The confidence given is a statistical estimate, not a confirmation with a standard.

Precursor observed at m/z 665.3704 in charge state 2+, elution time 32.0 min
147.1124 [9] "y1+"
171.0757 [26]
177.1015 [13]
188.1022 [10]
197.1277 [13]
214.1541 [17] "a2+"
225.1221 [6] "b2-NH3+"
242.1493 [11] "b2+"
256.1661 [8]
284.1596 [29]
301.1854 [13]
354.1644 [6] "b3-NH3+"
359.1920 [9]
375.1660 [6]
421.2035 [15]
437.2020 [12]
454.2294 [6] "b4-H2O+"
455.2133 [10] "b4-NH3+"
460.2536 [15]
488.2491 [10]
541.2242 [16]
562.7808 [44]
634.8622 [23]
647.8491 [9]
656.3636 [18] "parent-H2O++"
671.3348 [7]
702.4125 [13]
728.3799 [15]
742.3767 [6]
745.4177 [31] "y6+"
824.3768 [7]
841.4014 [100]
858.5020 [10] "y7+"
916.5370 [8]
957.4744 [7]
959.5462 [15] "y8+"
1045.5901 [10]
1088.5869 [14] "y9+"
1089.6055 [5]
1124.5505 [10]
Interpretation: QLETLGQEK[Carbamyl]LK
Chance of being right: 85%
Modified residues: carbamylation on K9
Calculated monoisotopic mass: 1328.7300 Da
Error: -2.8 ppm
Matched intensity: 25%
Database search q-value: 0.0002
Species: Homo sapiens
Neutral mass: 1328.726 Da
Order not shown by the fragments: Q1-L2, G6-L10

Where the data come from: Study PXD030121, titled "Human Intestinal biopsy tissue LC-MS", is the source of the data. Sample organism: Homo sapiens. Sample conditions: material: colon biopsy tissue; clinical group: severe ulcerative colitis; treatment: none (no infliximab history). Enzyme used for proteolysis: trypsin. Fragmentation by HCD; spectra measured on Orbitrap Exploris 480.